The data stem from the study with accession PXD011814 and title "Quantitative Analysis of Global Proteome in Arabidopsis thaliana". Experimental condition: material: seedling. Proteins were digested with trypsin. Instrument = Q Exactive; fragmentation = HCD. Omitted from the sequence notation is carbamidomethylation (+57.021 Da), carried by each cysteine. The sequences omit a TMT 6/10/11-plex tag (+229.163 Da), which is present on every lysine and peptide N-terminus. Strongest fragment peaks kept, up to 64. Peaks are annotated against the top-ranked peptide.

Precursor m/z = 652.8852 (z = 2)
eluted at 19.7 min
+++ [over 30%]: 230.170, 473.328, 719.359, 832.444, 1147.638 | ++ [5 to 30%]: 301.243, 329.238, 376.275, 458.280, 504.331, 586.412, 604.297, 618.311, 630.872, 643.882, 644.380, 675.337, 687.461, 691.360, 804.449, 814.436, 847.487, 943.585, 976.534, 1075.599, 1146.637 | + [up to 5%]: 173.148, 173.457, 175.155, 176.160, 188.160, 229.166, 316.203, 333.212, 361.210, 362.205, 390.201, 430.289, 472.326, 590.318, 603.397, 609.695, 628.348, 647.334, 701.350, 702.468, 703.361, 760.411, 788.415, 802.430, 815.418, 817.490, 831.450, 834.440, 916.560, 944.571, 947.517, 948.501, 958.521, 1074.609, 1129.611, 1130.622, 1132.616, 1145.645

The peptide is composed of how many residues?
The peptide has 7 residues.

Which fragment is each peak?
y1 +K 376.275 | y2 +P 473.328 | y3 +I 586.412 | y4 +T 687.461 | y5 +C 847.487 | y6 +E 976.534 | b1 +V 329.238 | b2 +E 458.280 | b3 +C 618.311 | b4 +T 719.359 | b5 +I 832.444 | y6-H2O 958.521 | b4-H2O 701.350 | b5-H2O 814.436 | a1 301.243 | a2 430.289 | a3 590.318 | a4 691.360 | a5 804.449 | precursor-H2O^2 643.882 | intact tag 230.170 | precursor-H2O^2 isotope 644.380

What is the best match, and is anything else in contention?
VECTIPK
Match confidence: near certain, 99%

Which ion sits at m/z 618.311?
That's b3 at m/z 618.311, in other words the first 3 residues (VEC), charge 1+.